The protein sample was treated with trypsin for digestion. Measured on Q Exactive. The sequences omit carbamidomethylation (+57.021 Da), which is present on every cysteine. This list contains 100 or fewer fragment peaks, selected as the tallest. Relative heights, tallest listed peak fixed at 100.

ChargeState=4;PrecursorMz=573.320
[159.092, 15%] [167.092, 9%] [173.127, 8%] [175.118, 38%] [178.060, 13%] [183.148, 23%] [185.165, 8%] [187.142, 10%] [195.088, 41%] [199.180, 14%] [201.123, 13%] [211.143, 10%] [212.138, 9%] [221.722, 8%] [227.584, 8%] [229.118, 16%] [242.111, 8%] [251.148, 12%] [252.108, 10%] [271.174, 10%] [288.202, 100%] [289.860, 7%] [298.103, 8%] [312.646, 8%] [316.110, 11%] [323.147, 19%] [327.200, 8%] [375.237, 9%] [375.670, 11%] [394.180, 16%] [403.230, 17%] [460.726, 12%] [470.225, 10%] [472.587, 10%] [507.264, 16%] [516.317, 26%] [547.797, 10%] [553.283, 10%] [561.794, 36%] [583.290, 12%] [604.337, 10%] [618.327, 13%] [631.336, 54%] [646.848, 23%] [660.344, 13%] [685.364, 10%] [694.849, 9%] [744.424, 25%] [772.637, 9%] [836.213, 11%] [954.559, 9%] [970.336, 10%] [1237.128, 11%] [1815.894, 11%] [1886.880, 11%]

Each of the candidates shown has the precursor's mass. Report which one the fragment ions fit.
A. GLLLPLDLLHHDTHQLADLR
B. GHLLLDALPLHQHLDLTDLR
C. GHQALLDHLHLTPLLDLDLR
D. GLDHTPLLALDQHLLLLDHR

C, namely GHQALLDHLHLTPLLDLDLR.

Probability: 99%
Ions assigned: 175.118 [y1 +R]; 288.202 [y2 +L]; 403.230 [y3 +D]; 516.317 [y4 +L]; 631.336 [y5 +D]; 744.424 [y6 +L]; 954.559 [y8 +PL]; 195.088 [b2 +GH]; 323.147 [b3 +Q]; 394.180 [b4 +A]; 507.264 [b5 +L]; 561.794 [b10(2+)]; 618.327 [b11(2+) +L]; 271.174 [y2-17]; 553.283 [b10-17(2+)]; 660.344 [b12-17(2+)]; 167.092 [a2]; 183.148 [int PL-28]; 201.123 [int LD-28]; 211.143 [int PL]; 229.118 [int LD]; 251.148 [int HL]